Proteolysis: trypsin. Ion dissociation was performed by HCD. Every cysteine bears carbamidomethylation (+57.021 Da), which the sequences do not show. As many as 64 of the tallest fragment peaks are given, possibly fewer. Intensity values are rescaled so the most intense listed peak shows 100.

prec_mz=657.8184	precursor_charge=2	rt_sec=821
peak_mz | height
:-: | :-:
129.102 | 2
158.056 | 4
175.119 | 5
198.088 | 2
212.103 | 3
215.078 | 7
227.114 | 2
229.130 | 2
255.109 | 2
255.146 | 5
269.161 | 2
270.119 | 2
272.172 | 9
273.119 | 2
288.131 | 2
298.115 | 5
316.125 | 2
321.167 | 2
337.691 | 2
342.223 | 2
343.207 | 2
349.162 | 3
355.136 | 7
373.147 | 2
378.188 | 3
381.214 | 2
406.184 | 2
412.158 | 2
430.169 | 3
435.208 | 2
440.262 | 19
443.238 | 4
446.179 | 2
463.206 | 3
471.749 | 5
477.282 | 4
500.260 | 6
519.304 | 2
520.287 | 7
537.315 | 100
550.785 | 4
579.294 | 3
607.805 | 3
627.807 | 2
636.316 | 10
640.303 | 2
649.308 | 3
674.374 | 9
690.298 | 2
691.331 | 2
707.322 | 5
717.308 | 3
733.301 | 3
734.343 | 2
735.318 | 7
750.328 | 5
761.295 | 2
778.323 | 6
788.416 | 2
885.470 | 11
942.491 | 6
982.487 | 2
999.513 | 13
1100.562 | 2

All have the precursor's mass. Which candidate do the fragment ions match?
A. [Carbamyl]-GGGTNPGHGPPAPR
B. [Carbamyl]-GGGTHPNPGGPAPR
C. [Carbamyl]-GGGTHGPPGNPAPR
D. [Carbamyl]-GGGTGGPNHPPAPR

D; [Carbamyl]-GGGTGGPNHPPAPR. Matched fragment ions of the b and y series: 19 for A, 13 for B, 13 for C and 23 for D.

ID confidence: secure, 99%
Peak assignments: 158.056 = b2, 175.119 = y1, 212.103 = internal PN, 215.078 = b3, 255.146 = y2-NH3, 272.172 = y2, 273.119 = internal GGTG, 288.131 = a4, 298.115 = b4-H2O, 316.125 = b4, 343.207 = y3, 349.162 = internal PNH, 355.136 = b5-H2O, 373.147 = b5, 406.184 = internal GPNH, 412.158 = b6-H2O, 430.169 = b6, 440.262 = y4, 443.238 = y8++, 471.749 = y9++, 500.260 = y10++, 520.287 = y5-NH3, 537.315 = y5, 550.785 = y11++, 579.294 = y12++, 607.805 = y13++, 649.308 = prec-NH3++, 674.374 = y6, 750.328 = a9, 761.295 = b9-NH3, 778.323 = b9, 788.416 = y7, 885.470 = y8, 942.491 = y9, 982.487 = y10-NH3, 999.513 = y10, 1100.562 = y11